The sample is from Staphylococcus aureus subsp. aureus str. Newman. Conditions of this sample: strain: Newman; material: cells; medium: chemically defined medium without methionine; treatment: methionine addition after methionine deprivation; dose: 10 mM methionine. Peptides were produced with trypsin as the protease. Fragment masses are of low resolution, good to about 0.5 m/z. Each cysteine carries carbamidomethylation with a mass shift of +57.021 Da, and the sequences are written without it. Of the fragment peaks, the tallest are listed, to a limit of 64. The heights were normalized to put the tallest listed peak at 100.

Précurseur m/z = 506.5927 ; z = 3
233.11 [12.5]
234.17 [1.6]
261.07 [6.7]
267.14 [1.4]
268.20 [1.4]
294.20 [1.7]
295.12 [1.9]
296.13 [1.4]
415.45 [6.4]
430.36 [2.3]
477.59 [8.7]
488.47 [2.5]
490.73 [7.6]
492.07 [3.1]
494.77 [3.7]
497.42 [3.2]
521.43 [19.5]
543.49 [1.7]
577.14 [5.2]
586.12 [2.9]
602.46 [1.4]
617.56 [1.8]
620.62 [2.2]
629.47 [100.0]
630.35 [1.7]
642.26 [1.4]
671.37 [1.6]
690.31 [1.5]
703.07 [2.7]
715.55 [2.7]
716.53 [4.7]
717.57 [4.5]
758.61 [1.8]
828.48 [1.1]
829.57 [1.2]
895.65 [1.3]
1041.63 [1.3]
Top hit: MENQQILALESNK
Conf.: probable, 85%
Mods: none; Elemental formula: C63H108N18O23S; Explained intensity: 63%; Backbone bonds with an ion: 2 of 12; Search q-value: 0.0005; Neutral mass: 1516.756 Da; Order not shown by the fragments: M1-L9, S11-K13
Assigned peaks:
* 629.47 = y(11)²⁺ or b(11)²⁺
* 521.43 = b(9)²⁺
* 233.11 = a(2)
* 477.59 = y(4)
* 586.12 = b(10)²⁺